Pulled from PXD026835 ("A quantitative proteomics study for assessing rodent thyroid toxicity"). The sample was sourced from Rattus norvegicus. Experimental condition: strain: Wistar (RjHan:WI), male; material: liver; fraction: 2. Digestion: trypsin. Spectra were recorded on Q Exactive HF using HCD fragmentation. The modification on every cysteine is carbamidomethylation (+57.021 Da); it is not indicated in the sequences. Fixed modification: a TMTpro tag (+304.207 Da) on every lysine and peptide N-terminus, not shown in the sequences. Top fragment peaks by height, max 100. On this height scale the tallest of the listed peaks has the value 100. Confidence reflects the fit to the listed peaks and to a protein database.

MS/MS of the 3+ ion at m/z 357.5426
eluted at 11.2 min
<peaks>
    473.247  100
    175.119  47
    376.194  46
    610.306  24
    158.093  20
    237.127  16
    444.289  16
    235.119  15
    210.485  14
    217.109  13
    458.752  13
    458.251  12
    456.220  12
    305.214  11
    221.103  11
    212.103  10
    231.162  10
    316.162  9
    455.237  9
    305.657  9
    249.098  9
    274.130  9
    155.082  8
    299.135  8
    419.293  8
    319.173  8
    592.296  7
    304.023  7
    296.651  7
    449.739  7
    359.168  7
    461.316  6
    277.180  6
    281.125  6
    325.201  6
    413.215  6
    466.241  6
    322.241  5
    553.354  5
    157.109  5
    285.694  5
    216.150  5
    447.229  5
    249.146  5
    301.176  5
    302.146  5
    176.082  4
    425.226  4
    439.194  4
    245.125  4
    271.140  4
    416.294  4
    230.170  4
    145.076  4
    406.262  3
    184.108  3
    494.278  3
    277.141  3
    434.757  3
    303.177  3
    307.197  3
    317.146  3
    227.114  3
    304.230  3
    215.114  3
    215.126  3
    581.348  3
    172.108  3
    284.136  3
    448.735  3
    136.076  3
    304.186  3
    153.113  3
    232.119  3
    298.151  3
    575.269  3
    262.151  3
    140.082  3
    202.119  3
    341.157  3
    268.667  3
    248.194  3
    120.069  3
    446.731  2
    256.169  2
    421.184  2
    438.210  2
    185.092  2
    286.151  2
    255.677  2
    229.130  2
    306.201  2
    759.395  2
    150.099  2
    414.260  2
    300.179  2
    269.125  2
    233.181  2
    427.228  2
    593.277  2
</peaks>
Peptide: RHPGGSR [99%]
Chemical formula: C38[13C]7H76N16[15N]2O12
Theoretical neutral mass: 1069.6066 Da
Precursor mass error: -0.6 ppm
Intensity explained: 55%
Bonds covered: 6 of 6
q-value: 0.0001
Order taken from the database: none
Annotated peaks:
mz,ion
175.119,y1
262.151,y2
319.173,y3
376.194,y4
473.247,y5
237.127,y5(2+)
610.306,y6
305.657,y6(2+)
461.316,b1
231.162,b1(2+)
157.109,y1-H2O
158.093,y1-NH3
245.125,y2-NH3
302.146,y3-NH3
359.168,y4-NH3
455.237,y5-H2O
456.220,y5-NH3
592.296,y6-H2O
593.277,y6-NH3
296.651,y6-H2O(2+)
581.348,b2-NH3
155.082,PG internal
212.103,PGG internal
235.119,HP internal
299.135,PGGS internal
305.214,cleaved tag